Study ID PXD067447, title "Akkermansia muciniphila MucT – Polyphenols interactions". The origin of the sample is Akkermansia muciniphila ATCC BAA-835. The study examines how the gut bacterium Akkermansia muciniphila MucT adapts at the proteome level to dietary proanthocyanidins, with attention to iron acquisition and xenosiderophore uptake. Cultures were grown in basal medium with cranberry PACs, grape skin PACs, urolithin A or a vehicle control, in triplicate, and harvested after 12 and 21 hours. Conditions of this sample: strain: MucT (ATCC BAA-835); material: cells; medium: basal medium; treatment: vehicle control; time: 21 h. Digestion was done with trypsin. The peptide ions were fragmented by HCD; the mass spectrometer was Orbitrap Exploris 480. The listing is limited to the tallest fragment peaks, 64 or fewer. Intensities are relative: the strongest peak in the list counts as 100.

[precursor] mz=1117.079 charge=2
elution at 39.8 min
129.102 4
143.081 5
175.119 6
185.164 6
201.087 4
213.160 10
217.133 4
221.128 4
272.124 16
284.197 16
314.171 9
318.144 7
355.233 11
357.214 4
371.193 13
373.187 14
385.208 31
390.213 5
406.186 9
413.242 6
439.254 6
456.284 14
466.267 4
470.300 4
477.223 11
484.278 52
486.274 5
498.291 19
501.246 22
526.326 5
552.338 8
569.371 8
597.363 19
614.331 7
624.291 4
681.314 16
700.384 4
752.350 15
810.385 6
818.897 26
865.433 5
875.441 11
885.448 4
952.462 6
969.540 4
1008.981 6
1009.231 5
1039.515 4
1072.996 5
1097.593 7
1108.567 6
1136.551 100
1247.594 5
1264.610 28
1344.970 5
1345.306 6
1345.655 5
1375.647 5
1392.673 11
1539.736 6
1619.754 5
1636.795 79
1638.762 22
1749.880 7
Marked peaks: 1136.55 is y11 | 1636.80 is y15 | 484.28 is b5 | 385.21 is internal-AAEL | 1264.61 is y12 | 818.90 is y15²⁺ | 501.25 is internal-PFQQ | 597.36 is b6 | 284.20 is b3 | 272.12 is internal-AAE | 681.31 is y6 | 752.35 is y7 | 373.19 is internal-PFQ | 456.28 is a5 | 371.19 is internal-VAAE | 875.44 is y16²⁺ | 477.22 is y4 | 355.23 is b4 | 1392.67 is y13 | 213.16 is b2 | 314.17 is internal-AEL | 406.19 is y3 | 1097.59 is b10 | 1749.88 is y16 | 175.12 is y1 | 810.39 is y15-NH3²⁺ | 952.46 is y9 | 1539.74 is y14 | 1108.57 is precursor-NH3²⁺ | 185.16 is a2 | 143.08 is internal-AA | 865.43 is y8 | 1619.75 is y15-NH3 | 1247.59 is y12-NH3 | 486.27 is internal-LPFQ | 1375.65 is y13-NH3 | 466.27 is b5-H2O | 624.29 is y5 | 201.09 is internal-AE | 969.54 is b9
First choice: IVAAELPFQQPSSLAGFAGC(pam)R (prob. 0.75)